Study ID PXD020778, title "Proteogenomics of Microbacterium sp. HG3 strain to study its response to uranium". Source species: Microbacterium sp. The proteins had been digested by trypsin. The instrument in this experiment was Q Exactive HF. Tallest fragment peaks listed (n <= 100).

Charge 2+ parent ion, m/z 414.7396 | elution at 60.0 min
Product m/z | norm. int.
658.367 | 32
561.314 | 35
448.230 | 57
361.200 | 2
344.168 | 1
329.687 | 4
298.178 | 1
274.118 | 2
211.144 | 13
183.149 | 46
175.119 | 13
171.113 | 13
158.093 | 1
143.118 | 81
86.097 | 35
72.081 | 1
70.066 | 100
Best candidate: GLPLSWR
Confidence in the match: very strong
PTMs: none
Error: -0.9 ppm
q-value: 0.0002
Residues the ladder does not order: G1-L2
Peaks accounted for: 70.07 is P immonium, 86.10 is L/I immonium, 143.12 is a2, 158.09 is y1-NH3, 171.11 is b2, 175.12 is y1, 183.15 is int. LP-CO, 211.14 is int. LP, 274.12 is int. SW, 298.18 is int. PLS, 329.69 is y5 2+, 344.17 is y2-NH3, 361.20 is y2, 448.23 is y3, 561.31 is y4, 658.37 is y5